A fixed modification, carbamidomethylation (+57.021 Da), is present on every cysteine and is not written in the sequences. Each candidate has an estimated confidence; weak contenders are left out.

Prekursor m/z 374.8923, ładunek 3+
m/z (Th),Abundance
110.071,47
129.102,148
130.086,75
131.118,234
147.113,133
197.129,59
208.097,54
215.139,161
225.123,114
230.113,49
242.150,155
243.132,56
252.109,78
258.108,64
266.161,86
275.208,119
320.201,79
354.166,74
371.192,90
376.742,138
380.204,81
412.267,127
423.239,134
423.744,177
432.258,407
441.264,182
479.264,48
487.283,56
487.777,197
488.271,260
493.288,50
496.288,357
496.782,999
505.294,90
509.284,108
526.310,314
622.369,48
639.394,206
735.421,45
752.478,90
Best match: LQELINHKK
How sure: near certain, 99%
Also possible: none in contention
Modified residues: none
Molecular formula: C50H87N15O14
Theoretical neutral mass: 1121.6557 Da
Error: -0.6 ppm
Backbone bonds with an ion: 8 of 8
Precursor neutral mass: 1121.655 Da
Marked peaks:
y1: 147.113
y2: 275.208
y3: 412.267
y4: 526.310
y5: 639.394
y5(2+): 320.201
y6: 752.478
y6(2+): 376.742
y7(2+): 441.264
y8(2+): 505.294
b2: 242.150
b3: 371.192
y1-18: 129.102
y1-17: 130.086
y4-17: 509.284
y5-17: 622.369
y7-18(2+): 432.258
y8-18(2+): 496.288
y8-17(2+): 496.782
b2-17: 225.123
b3-17: 354.166
internal EL-28: 215.139
internal QE-28: 230.113
internal EL: 243.132
internal NH: 252.109
internal QE: 258.108
internal HK: 266.161
internal NHK: 380.204
internal INHK: 493.288
H immonium: 110.071

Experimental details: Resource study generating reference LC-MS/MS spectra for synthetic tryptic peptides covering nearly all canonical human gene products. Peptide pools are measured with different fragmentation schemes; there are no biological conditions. Dissociation method: HCD. Material: synthetic peptides.